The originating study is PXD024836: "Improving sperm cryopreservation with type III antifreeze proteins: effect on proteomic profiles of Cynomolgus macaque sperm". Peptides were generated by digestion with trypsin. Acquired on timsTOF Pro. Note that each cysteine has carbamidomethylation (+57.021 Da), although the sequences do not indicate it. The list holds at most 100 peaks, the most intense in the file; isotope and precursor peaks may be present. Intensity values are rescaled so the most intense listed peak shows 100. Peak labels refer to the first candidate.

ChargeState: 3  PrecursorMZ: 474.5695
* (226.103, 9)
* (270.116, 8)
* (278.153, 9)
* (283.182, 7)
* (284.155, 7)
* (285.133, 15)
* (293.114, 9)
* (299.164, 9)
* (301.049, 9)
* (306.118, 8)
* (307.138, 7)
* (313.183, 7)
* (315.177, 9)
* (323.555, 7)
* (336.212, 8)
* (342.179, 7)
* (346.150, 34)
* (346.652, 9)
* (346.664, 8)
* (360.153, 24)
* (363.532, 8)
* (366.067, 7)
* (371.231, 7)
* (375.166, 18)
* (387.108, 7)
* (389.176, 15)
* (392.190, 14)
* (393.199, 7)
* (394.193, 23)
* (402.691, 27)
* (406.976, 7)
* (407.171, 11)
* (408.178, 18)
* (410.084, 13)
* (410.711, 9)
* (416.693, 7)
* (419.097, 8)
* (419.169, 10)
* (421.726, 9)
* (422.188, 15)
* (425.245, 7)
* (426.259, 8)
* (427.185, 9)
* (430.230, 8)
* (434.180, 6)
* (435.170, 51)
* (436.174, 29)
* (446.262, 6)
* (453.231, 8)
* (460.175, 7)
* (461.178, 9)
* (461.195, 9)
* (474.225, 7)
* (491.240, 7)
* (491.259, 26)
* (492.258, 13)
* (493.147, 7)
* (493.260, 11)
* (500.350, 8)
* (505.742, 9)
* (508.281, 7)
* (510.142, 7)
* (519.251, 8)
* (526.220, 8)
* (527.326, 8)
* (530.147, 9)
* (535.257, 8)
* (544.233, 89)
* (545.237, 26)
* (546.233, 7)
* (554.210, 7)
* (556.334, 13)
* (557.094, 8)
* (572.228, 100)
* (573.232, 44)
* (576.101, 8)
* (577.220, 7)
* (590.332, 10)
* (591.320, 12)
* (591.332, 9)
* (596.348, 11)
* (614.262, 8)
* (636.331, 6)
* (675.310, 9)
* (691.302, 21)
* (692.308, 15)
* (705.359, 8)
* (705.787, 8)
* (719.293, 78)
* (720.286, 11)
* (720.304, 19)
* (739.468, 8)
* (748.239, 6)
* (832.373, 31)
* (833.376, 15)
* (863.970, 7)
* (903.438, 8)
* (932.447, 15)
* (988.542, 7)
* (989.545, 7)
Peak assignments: 278.153 y2 +MK, 392.190 y3 +N, 491.259 y4 +V, 590.332 y5 +V, 435.170 b3 +[Glu->pyro-Glu]-EWH, 572.228 b4 +H, 719.293 b5 +F, 360.153 b5++, 832.373 b6 +L, 416.693 b6++, 375.166 y3-NH3, 554.210 b4-H2O, 270.116 a2, 407.171 a3, 544.233 a4, 691.302 a5, 313.183 int VVN, 422.188 int HHF, 461.195 int WHH, 436.174 b3 iso1, 492.258 y4 iso1, 545.237 a4 iso1, 573.232 b4 iso1, 692.308 a5 iso1, 833.376 b6 iso1
Peptide call: [Glu->pyro-Glu]-EWHHFLVVNMK
Match confidence: 75%